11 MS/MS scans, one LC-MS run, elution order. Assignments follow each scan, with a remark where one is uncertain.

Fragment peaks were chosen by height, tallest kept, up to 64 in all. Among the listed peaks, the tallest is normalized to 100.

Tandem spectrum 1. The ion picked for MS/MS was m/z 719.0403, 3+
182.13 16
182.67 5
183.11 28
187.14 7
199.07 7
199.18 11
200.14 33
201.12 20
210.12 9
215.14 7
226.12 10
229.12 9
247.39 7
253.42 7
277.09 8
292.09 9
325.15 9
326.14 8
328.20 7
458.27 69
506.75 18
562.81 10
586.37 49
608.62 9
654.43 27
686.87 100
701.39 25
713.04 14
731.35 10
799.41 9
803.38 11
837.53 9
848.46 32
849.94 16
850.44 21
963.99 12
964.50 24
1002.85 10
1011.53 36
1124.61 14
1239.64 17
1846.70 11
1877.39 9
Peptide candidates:
1) QVDITETKDIYFDKPVSR with an M+1 precursor (confidence 0.99)
Protein: Lipoprotein (CT1178, Q8KD76) | Observed mass: 2154.099 Da (M+1 peak)
Fragment matches:
ion	m/z
y4	458.27
y5	586.37
y8	1011.53
a2	200.14
y7	848.46
y6	701.39
y16++ isotope	964.50
y14++ isotope	850.44
int(DI-CO)	201.12
b9-H2O++	506.75
y10	1239.64
y14++	849.94
y9	1124.61
parent-NH3+++	713.04
y16++	963.99
y9++	562.81
int(DI)	229.12
b2-H2O	210.12
b3-H2O	325.15
y13++	799.41
b3-NH3	326.14
int(IT)	215.14
int(IT-CO)	187.14

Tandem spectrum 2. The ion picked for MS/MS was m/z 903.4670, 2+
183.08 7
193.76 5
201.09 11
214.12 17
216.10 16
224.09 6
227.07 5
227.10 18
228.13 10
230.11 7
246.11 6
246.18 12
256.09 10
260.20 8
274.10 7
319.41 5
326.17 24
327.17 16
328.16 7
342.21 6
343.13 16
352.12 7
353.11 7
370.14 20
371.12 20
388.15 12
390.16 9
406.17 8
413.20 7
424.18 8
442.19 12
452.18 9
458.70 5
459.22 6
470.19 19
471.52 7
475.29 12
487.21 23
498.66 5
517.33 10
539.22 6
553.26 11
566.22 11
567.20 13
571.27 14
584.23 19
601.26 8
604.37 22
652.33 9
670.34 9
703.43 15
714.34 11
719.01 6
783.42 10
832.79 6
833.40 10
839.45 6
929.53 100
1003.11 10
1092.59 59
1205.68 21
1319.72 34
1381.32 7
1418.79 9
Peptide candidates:
1) N[Deamidated]GTNVNIYPEVSGTVLK (confidence 0.90)
Protein: ABC-type export system, membrane fusion protein (CT0553, Q8KEX9) | Observed mass: 1804.919 Da
Fragment matches:
ion	m/z
y9	929.53
y10	1092.59
y12	1319.72
int(PEV)	326.17
b5	487.21
y6	604.37
y11	1205.68
b4-H2O	370.14
b4-NH3	371.12
b5-NH3	470.19
b6-NH3	584.23
int(PE)	227.10
int(NV)	214.12
int(TN)	216.10
y7	703.43
int(PEVSGT)	571.27
b4	388.15
b7	714.34
b3-H2O	256.09
int(NI)	228.13
y5	517.33
int(YPE)	390.16
y13	1418.79
y2	260.20
b6	601.26
int(PEVS)	413.20
b3	274.10
int(NVN)	328.16
a5	459.22
a3	246.11

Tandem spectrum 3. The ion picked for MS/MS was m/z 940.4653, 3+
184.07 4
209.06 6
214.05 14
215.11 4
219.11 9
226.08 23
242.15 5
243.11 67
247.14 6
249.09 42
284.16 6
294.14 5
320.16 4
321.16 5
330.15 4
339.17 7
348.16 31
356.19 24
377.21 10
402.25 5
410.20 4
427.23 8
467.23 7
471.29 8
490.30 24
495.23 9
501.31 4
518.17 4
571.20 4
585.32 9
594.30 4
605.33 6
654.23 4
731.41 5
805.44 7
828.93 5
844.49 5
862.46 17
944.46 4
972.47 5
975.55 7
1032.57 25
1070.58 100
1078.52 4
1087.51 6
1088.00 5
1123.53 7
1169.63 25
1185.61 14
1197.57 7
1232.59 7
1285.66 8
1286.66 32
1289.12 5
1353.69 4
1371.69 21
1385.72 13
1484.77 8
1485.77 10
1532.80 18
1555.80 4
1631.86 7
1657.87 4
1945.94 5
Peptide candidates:
1) NQIAFATEGDDTALSDHGIGSIDITTR with an M+1 precursor (confidence 0.90)
Protein: DNA-dependent ATPase, SNF2 family protein (CT0906, Q8KDY8) | Observed mass: 2818.374 Da (M+1 peak)
Fragment matches:
ion	m/z
b2	243.11
y11	1169.63
y10	1032.57
b3	356.19
y4	490.30
b2-NH3	226.08
y13	1371.69
y8	862.46
y14 isotope	1485.77
y3	377.21
y11++	585.32
int(AF)	219.11
y14	1484.77
b4	427.23
b3-NH3	339.17
y7	805.44
y9	975.55
y21++	1087.51
y5	605.33
y16++	828.93
y19++	972.47
int(QI)	242.15
y15	1555.80
b4-NH3	410.20
y13-H2O	1353.69
a2	215.11

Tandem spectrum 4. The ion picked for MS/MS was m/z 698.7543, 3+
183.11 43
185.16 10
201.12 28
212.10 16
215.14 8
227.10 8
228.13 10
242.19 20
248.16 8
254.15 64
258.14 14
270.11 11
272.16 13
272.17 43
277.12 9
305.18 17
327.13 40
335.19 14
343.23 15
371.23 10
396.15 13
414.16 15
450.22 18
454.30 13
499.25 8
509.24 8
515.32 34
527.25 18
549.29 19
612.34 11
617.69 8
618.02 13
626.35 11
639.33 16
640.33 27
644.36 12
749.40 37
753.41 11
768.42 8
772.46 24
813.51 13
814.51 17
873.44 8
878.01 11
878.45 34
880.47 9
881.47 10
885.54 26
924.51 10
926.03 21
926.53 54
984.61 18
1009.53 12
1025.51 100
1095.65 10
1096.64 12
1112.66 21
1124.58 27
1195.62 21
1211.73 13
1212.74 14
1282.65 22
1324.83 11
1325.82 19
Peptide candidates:
1) LKPNDSILVQVIKEPIGTK with an M+2 precursor (confidence 0.99)
Protein: Ribonuclease G (cafA, Q8KAA6) | Observed mass: 2093.241 Da (M+2 peak)
Fragment matches:
ion	m/z
int(IGT-H2O)	254.15
y17++ isotope	926.53
int(PND)	327.13
y5	515.32
y4-NH3++	201.12
int(PNDSIL)	640.33
y8	885.54
y7	772.46
y17++	926.03
y10	1112.66
b2	242.19
y12 isotope	1325.82
y9	984.61
int(PNDSI)	527.25
y3	305.18
int(PNDS)	414.16
y11 isotope	1212.74
y11	1211.73
int(ILVQ)	454.30
y17+++ isotope	618.02
int(IGT)	272.16
y6	644.36
y10-NH3 isotope	1096.64
y6-H2O	626.35
y12	1324.83
int(IKE)	371.23
y10-NH3	1095.65
y17+++	617.69
b7	768.42
y2	248.16

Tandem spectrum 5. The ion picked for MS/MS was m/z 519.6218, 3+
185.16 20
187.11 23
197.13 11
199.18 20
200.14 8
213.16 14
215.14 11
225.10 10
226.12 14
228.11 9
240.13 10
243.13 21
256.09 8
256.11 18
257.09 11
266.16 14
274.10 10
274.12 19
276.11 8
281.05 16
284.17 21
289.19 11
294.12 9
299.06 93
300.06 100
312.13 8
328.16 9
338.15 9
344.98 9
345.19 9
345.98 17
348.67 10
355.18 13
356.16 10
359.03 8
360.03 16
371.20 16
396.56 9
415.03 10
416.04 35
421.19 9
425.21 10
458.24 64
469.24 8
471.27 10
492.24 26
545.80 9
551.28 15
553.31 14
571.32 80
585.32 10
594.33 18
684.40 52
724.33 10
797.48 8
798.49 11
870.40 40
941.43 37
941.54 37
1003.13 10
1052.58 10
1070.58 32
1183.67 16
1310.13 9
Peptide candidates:
1) WSVLEGSLLLSSHK with an M+1 precursor (confidence 0.99)
Protein: TPR domain protein (CT1629, Q8KC01) | Observed mass: 1555.844 Da (M+1 peak)
Fragment matches:
ion	m/z
y5	571.32
y4	458.24
y6	684.40
y9	941.54
y10	1070.58
y2	284.17
b2	274.12
b2-H2O	256.11
y11	1183.67
y3	371.20
y5-H2O	553.31
y2-H2O	266.16
b3-H2O	355.18
y7 isotope	798.49
int(LSSH)	425.21
y10-H2O	1052.58
y9++	471.27
int(EGS)	274.10
a3	345.19
int(SSH-H2O)	294.12
int(SSH)	312.13
int(EGS-H2O)	256.09
y7	797.48

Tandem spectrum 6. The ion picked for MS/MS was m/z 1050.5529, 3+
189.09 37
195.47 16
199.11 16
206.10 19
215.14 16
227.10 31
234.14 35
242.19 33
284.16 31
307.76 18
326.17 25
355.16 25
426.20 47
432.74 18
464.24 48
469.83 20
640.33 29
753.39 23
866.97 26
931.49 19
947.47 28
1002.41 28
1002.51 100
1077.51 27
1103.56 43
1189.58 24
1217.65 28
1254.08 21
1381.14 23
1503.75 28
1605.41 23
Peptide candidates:
1) TSIKPEVVVGNHDELLEALTPEQAITESK with an M+2 precursor (confidence 0.50)
2) TSIKPEVVVGN[Deamidated]HDELLEALTPEQAITESK with an M+1 precursor (confidence 0.10)
A deamidated peptide is hard to tell from a heavier isotope of the unmodified one.
Observed mass: 3148.637 Da (M+2 peak)
Fragment matches (top candidate):
ion	m/z
y9	1002.51
y4	464.24
int(PEQA)	426.20
y10	1103.56
b2	189.09
y2	234.14
b3-H2O	284.16
int(PEQAIT)	640.33
int(PEQ)	355.16
int(PEV)	326.17
b14++	753.39

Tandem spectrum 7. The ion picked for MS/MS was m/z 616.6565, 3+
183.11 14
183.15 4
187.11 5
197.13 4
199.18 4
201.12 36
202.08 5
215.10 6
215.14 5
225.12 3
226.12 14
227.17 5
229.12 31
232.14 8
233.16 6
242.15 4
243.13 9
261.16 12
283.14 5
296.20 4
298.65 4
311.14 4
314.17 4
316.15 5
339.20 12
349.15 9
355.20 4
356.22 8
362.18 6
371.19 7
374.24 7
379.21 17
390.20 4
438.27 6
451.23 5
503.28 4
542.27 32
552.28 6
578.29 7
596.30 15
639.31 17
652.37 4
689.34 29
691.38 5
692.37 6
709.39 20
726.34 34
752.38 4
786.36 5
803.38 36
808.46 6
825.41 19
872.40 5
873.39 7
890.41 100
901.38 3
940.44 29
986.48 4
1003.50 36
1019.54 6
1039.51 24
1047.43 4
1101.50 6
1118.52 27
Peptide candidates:
1) QLEPQIVVDVSSTFER with an M+1 precursor (confidence 0.99)
Protein: Bacillithiol biosynthesis deacetylase BshB1 (CT1419, H2VFJ3) | Observed mass: 1846.948 Da (M+1 peak)
Fragment matches:
ion	m/z
y6	726.34
y8	940.44
y9	1039.51
b6	709.39
y7	825.41
y5	639.31
b5	596.30
y3++	226.12
int(PQI)	339.20
b3	371.19
b5-H2O	578.29
y4	552.28
b7	808.46
b6-NH3	692.37
int(PQIV)	438.27
b6-H2O	691.38
y3	451.23
int(VVD)	314.17
int(PQIVVD)	652.37
b2	242.15
b2-NH3	225.12

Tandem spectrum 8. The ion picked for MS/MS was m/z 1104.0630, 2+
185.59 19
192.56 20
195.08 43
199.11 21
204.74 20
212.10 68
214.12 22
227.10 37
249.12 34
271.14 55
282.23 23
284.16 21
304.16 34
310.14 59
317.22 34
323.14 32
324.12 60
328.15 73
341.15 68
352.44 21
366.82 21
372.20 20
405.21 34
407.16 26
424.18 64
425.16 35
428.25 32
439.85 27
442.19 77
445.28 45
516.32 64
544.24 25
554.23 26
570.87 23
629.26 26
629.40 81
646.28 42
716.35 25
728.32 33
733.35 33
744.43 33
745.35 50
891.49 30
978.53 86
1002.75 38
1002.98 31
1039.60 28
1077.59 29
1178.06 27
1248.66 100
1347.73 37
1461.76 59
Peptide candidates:
1) NPETFGVNVGNVSFDLAQAVK with an M+1 precursor (confidence 0.99)
Protein: Dihydrolipoyl dehydrogenase (lpd, Q8KCW2) | Observed mass: 2206.111 Da (M+1 peak)
Fragment matches:
ion	m/z
y12	1248.66
y9	978.53
y6	629.40
b4	442.19
int(PET)	328.15
b3	341.15
b2	212.10
b4-H2O	424.18
y5	516.32
b3-NH3	324.12
int(PET-H2O)	310.14
y14	1461.76
int(GVN)	271.14
b7	745.35
y4	445.28
b2-NH3	195.08
b6	646.28
y13	1347.73
int(PE)	227.10
b4-NH3	425.16
int(TF)	249.12
int(FGV)	304.16
int(TFGV)	405.21
y3	317.22
y7	744.43
b7-NH3	728.32
b3-H2O	323.14
y4-NH3	428.25
y8	891.49
y10	1077.59
b6-NH3	629.26
int(VN)	214.12
int(PE-CO)	199.11

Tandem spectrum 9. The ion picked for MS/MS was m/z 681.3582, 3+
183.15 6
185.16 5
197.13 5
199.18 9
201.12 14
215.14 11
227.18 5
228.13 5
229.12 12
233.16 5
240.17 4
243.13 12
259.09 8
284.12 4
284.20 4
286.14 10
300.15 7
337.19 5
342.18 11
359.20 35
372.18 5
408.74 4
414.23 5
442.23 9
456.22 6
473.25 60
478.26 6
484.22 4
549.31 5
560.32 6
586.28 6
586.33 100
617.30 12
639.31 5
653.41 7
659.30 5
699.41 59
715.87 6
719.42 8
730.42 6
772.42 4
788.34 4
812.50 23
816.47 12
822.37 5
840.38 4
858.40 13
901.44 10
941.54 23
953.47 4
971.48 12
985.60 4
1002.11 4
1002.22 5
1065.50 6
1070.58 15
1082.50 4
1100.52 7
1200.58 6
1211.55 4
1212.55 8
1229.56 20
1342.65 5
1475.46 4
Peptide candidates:
1) SSGPIGSASNLEELLLNPSR with an M+1 precursor (confidence 0.99)
Protein: Alpha-amylase family protein (CT0304, Q8KFM2) | Observed mass: 2041.053 Da (M+1 peak)
Fragment matches:
ion	m/z
y5	586.33
y4	473.25
y6	699.41
y3	359.20
y8	941.54
y7	812.50
b13	1229.56
y9	1070.58
b10	858.40
int(LE)	243.13
b11	971.48
int(LE-CO)	215.14
y3-NH3	342.18
b5	442.23
int(LL-CO)	199.18
int(EE)	259.09
b13-NH3	1212.55
b12	1100.52
y4-NH3	456.22
b7	586.28
b8-H2O	639.31
b14	1342.65
int(NL)	228.13
a5	414.23
int(LL)	227.18
int(LEE)	372.18
b10-H2O	840.38
b11-H2O	953.47
b13-H2O	1211.55
b12-H2O	1082.50

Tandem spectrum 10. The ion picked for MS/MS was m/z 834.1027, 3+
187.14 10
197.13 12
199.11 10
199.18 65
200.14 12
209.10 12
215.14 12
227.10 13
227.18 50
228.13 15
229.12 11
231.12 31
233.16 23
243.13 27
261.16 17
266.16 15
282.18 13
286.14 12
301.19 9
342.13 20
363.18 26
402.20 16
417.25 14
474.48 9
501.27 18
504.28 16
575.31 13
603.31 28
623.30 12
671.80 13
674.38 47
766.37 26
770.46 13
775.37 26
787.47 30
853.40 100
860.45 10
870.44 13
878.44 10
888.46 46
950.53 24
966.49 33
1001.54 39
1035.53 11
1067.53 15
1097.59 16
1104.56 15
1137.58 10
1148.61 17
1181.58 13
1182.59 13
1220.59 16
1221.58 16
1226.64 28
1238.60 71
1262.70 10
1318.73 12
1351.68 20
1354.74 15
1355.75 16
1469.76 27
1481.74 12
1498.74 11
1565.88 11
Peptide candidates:
1) KHPEDPALLFLGNTISYGELER with an M+1 precursor (confidence 0.99)
Protein: Long-chain-fatty-acid--CoA ligase (fadD, Q8KGC2) | Observed mass: 2499.286 Da (M+1 peak)
Fragment matches:
ion	m/z
y7	853.40
y11	1238.60
int(LL-CO)	199.18
int(LL)	227.18
b8	888.46
b9	1001.54
y8	966.49
y5	603.31
int(EL)	243.13
y6	766.37
b7	775.37
int(LF-CO)	233.16
y12	1351.68
int(PED)	342.13
b9++	501.27
b10	1148.61
int(LF)	261.16
y11-H2O	1220.59
y11-NH3	1221.58
b2	266.16
y9	1067.53
y3	417.25
int(PE)	227.10
y10 isotope	1182.59
y10	1181.58
int(PAL)	282.18
b8-H2O	870.44
int(PEDPAL)	623.30
int(TI-H2O)	197.13
int(TI)	215.14
y13	1498.74
int(TI-CO)	187.14
int(PE-CO)	199.11

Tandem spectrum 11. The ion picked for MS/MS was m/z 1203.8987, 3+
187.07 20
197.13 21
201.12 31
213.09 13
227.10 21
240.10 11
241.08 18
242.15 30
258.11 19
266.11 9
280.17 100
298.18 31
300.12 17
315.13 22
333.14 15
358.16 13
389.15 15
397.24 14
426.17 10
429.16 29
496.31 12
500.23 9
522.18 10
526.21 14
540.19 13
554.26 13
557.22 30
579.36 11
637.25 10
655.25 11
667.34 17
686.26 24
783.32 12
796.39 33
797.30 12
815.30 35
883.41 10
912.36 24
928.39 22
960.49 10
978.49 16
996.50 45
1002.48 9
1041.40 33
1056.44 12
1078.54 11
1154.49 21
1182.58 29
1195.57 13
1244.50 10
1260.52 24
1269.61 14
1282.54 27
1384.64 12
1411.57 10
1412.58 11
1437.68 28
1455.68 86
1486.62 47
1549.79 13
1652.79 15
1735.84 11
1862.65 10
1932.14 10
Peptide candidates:
1) KFYDLESLWSDAPVTVVTAPEPSDEQEELQEG with an M+1 precursor (confidence 0.90)
Protein: Ribosomal silencing factor RsfS (rsfS, Q8KG28) | Observed mass: 3608.674 Da (M+1 peak)
Fragment matches:
ion	m/z
int(PVT-H2O)	280.17
b12	1455.68
y13	1486.62
b8	996.50
b6	796.39
int(PVT)	298.18
int(PSDEQ)	557.22
b9	1182.58
int(EPSD)	429.16
b12-H2O	1437.68
int(PSDEQE)	686.26
y11	1260.52
y3-H2O	315.13
y2-H2O	187.07
int(PSD)	300.12
b5	667.34
b8-H2O	978.49
int(WSD)	389.15
y3	333.14
int(PVTV)	397.24
int(PEPSD)	526.21
b10	1269.61
b4	554.26
int(DLE)	358.16
b11	1384.64
int(PVTVV)	496.31
int(PEPSDE)	655.25
int(FYD)	426.17
b7	883.41
int(QEEL)	500.23

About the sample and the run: The biological source of the sample is Chlorobaculum tepidum TLS. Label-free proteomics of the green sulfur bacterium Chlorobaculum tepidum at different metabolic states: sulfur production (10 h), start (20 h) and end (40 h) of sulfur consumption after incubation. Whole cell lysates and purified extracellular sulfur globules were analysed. Conditions of this sample: material: whole cell lysate; time: 20 hours post incubation. Digestion enzyme: trypsin. Fragmentation was carried out by HCD.